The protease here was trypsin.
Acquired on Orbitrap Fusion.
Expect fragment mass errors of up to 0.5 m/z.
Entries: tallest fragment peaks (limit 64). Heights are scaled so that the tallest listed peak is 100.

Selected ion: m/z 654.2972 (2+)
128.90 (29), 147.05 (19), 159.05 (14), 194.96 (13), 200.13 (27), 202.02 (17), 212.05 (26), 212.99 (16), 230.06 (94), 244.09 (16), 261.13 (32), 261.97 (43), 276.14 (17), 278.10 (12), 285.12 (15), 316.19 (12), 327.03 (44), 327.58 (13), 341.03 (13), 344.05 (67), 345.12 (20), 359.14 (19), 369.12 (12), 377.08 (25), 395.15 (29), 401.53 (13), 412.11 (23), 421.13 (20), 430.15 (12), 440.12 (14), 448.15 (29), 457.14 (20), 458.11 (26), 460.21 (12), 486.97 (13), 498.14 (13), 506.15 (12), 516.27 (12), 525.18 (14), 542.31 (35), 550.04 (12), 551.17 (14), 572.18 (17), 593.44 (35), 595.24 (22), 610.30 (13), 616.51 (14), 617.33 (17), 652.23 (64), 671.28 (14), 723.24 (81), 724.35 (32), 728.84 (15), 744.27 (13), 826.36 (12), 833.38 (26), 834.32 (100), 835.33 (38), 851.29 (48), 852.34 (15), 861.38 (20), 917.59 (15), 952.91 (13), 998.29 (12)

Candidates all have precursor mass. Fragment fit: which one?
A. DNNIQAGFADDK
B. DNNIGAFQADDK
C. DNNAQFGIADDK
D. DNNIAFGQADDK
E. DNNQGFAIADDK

DNNIQAGFADDK, choice A.

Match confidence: 99%
Fragment annotation: 147.05 is y1, 202.02 is a2, 212.05 is b2-18, 230.06 is b2, 244.09 is y2-18, 261.97 is y2, 327.03 is b3-17 or y6(2+), 344.05 is b3, 359.14 is y3-18, 377.08 is y3, 430.15 is y4-18, 440.12 is b4-17, 448.15 is y4, 457.14 is b4, 595.24 is y5, 652.23 is y6, 723.24 is y7, 724.35 is y7 M+1, 834.32 is y8-17, 835.33 is y8-17 M+1, 851.29 is y8, 852.34 is y8 M+1